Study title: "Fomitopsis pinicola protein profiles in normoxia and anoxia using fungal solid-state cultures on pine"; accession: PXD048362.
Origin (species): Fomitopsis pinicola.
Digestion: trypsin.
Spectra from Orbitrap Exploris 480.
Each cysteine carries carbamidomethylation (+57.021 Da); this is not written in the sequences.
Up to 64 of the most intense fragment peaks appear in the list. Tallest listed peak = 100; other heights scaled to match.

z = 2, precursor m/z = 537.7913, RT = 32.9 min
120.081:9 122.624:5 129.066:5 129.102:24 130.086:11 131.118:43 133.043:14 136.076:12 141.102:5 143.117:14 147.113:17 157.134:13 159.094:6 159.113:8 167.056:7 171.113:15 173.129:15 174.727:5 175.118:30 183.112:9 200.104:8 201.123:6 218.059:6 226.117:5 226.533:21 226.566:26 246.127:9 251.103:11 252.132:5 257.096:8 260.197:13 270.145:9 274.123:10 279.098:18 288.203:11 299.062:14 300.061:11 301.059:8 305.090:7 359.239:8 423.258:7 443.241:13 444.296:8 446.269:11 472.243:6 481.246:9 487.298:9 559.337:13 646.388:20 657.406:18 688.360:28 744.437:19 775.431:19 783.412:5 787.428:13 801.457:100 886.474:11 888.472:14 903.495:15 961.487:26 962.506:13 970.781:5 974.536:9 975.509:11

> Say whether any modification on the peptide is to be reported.
No reportable modification.

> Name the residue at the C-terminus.
It is arginine (R).

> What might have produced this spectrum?
1. LCGSGLQAIR, probability 0.99

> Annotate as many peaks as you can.
133.043 [immonium C(cam)], 175.118 [y1+], 246.127 [a2+], 274.123 [b2+], 288.203 [y2+], 305.090 [internal-CGS], 359.239 [y3+], 472.243 [y9-H2O++], 481.246 [y9++], 487.298 [y4+], 657.406 [y6+], 744.437 [y7+], 801.457 [y8+], 961.487 [y9+]